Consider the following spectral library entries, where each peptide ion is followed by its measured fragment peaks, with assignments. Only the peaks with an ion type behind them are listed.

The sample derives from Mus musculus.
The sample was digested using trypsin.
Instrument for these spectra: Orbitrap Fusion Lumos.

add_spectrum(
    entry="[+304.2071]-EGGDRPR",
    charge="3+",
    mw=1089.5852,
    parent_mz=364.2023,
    ms2=[(112.087, 23, "R-17 immonium"), (157.108, 7, "y1-18"), (158.092, 20, "y1-17"), (173.055, 5, "internal GD"), (175.119, 72, "y1"), (206.127, 6, "y3-17(2+)"), (214.640, 30, "y3(2+)"), (254.161, 29, "y2-18"), (255.145, 53, "y2-17"), (272.171, 100, "y2"), (305.214, 44, "whole tag"), (386.178, 18, "internal GGDR"), (406.262, 8, "a1"), (411.246, 34, "y3-17"), (428.272, 16, "y3"), (434.257, 23, "b1"), (491.278, 9, "b2"), (526.273, 15, "y4-17"), (583.294, 24, "y5-17"), (640.315, 83, "y6-17"), (657.342, 47, "y6")]
)
How sure: 0.99

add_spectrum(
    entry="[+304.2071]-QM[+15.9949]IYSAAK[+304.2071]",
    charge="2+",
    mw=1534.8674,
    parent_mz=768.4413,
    ms2=[(136.075, 20, "Y immonium"), (305.214, 80, "whole tag"), (405.277, 38, "a1"), (433.272, 100, "b1"), (451.319, 88, "y1"), (516.309, 58, "b2-64"), (522.356, 26, "y2"), (575.382, 28, "y3-18"), (580.307, 23, "b2"), (593.393, 25, "y3"), (629.392, 47, "b3-64"), (680.425, 46, "y4"), (693.391, 14, "b3"), (736.439, 27, "prec-64(2+)"), (792.456, 18, "b4-64"), (843.487, 35, "y5"), (879.486, 27, "b5-64"), (950.524, 21, "b6-64"), (1021.565, 17, "b7-64"), (1039.607, 17, "y7-64"), (1085.559, 8, "b7")]
)
How sure: 0.99

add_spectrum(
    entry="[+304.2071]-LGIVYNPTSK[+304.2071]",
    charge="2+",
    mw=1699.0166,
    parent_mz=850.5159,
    ms2=[(136.075, 25, "Y immonium"), (199.107, 5, "internal PT"), (278.113, 9, "internal YN"), (305.214, 73, "whole tag"), (390.303, 29, "a1"), (418.298, 64, "b1"), (451.319, 68, "y1"), (475.319, 100, "b2"), (538.351, 35, "y2"), (560.408, 34, "a3"), (588.403, 80, "b3"), (639.400, 7, "y3"), (659.476, 9, "a4"), (687.471, 68, "b4"), (718.440, 7, "y4-18"), (736.451, 93, "y4"), (833.468, 6, "y5-17"), (964.576, 29, "b6"), (1013.554, 15, "y6"), (1112.625, 7, "y7")]
)
How sure: 0.99

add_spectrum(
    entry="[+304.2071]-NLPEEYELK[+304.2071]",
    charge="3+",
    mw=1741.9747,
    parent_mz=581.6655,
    ms2=[(136.075, 68, "Y immonium"), (199.107, 6, "internal PE-28"), (227.102, 14, "internal PE"), (265.118, 15, "internal EY-28"), (275.102, 3, "internal EY-18"), (293.113, 8, "internal EY"), (305.214, 16, "whole tag"), (338.134, 3, "internal PEE-18"), (356.144, 16, "internal PEE"), (391.261, 4, "a1"), (419.256, 55, "b1"), (451.319, 96, "y1"), (504.346, 21, "a2"), (532.340, 100, "b2"), (564.403, 54, "y2"), (675.435, 7, "y3-18"), (693.445, 16, "y3"), (730.440, 6, "a4"), (758.435, 39, "b4"), (856.507, 7, "y4"), (859.482, 9, "a5"), (887.477, 59, "b5"), (1022.544, 3, "a6"), (1050.541, 4, "b6"), (1179.582, 3, "b7")]
)
How sure: 0.99

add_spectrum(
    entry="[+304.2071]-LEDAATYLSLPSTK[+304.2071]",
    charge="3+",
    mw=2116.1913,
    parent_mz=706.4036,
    ms2=[(136.075, 72, "Y immonium"), (157.097, 6, "internal PS-28"), (185.091, 6, "internal PS"), (201.123, 7, "internal LS"), (305.214, 26, "whole tag"), (390.303, 5, "a1"), (418.297, 18, "b1"), (451.319, 55, "y1"), (547.339, 10, "b2"), (552.366, 23, "y2"), (639.398, 29, "y3"), (662.367, 43, "b3"), (733.403, 52, "b4"), (736.451, 100, "y4"), (804.440, 51, "b5"), (887.477, 94, "b6-18"), (905.487, 55, "b6"), (1040.555, 4, "a7"), (1050.539, 11, "b7-18"), (1068.551, 11, "b7"), (1250.656, 17, "b9-18")]
)
How sure: 0.99

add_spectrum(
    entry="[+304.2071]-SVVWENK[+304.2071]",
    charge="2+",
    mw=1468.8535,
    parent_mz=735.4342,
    ms2=[(305.214, 100, "whole tag"), (392.246, 90, "b1"), (451.319, 71, "y1"), (463.319, 25, "a2"), (491.314, 82, "b2"), (562.388, 21, "a3"), (565.362, 42, "y2"), (590.382, 84, "b3"), (694.404, 30, "y3"), (776.461, 27, "b4"), (880.483, 49, "y4"), (905.503, 32, "b5"), (979.549, 35, "y5")]
)
How sure: 0.99